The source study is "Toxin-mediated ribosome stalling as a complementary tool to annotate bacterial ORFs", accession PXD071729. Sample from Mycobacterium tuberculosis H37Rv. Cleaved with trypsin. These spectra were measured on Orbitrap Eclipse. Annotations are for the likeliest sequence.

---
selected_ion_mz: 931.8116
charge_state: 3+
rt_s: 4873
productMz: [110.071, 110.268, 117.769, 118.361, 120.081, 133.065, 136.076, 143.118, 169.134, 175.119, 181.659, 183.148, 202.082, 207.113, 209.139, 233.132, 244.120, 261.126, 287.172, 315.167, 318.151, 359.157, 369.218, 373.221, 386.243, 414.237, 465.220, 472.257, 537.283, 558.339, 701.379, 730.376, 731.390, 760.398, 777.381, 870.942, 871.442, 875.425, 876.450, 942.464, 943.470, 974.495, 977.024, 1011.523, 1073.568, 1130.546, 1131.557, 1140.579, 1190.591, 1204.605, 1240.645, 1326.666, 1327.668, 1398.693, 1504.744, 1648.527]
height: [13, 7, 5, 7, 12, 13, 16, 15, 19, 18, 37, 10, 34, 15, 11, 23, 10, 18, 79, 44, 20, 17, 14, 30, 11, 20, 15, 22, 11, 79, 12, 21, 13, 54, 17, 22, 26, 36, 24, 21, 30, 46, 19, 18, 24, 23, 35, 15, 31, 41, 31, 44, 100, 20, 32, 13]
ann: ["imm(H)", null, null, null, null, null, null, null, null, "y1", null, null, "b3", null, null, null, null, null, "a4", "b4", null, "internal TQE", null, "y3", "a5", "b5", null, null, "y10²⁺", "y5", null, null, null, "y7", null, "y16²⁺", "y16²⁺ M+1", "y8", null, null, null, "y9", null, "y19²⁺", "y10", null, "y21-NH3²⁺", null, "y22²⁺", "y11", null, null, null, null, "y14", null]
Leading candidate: SGGIVTQEAPIHVSNVMVVDSDGKPTR
Probability correct: 0.99
Modifications: none
Theoretical neutral mass: 2792.4127 Da
Matched intensity: 51%
Bonds covered: 14 of 26
Taxon: Mycobacterium tuberculosis
Precursor neutral mass: 2792.413 Da
Likely co-fragmented peptide: M[Oxidation]IGFAPVSTPDAAAEAAAR/2 at m/z 931.46, with 261.126 b2; 318.151 b3; 465.220 b4; 942.464 y10; 1130.546 y12; 1326.666 y14